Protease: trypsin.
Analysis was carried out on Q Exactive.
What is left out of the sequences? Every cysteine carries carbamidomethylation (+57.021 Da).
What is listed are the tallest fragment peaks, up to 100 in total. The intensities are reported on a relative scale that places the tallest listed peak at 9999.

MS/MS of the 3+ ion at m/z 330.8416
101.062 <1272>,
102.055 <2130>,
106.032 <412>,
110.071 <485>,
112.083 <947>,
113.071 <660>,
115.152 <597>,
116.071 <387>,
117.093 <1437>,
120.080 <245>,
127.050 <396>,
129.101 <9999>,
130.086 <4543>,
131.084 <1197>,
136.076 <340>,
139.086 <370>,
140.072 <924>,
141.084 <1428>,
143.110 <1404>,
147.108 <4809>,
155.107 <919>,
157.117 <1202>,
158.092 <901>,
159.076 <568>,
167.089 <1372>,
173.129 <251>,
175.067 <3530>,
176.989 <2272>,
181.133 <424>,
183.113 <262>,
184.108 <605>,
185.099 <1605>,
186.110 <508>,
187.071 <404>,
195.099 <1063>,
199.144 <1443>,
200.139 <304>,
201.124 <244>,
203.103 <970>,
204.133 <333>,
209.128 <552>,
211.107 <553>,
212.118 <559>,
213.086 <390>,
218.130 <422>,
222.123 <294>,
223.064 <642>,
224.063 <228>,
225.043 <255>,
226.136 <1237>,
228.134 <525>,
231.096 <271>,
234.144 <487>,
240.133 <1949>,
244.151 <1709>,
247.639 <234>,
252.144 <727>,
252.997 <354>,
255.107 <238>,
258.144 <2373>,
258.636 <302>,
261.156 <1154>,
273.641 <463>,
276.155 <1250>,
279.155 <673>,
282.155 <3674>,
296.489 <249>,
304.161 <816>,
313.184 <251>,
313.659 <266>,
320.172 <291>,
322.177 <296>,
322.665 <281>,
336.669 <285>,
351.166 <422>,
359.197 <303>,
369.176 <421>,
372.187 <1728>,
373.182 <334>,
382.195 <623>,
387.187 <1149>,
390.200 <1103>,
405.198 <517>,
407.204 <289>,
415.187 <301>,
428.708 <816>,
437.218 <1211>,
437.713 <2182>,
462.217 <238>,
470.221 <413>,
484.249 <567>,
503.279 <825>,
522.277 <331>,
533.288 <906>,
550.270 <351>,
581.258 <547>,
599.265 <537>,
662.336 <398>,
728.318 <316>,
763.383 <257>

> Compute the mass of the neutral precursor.
The value is 989.503 Da, the product of (m/z − 1.00728) and 3.

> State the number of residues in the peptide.
It contains 8 residues.

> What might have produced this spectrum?
1. VQTEKEEK | near certain, 98%

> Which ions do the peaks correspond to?
276.155 y2, 405.198 y3, 203.103 y3 2+, 533.288 y4, 662.336 y5, 763.383 y6, 382.195 y6 2+, 228.134 b2, 129.101 y1-H2O, 130.086 y1-NH3, 258.144 y2-H2O, 387.187 y3-H2O, 258.636 y4-NH3 2+, 322.665 y5-H2O 2+, 437.218 y7-H2O 2+, 437.713 y7-NH3 2+, 211.107 b2-NH3, 200.139 a2, 102.055 imm. E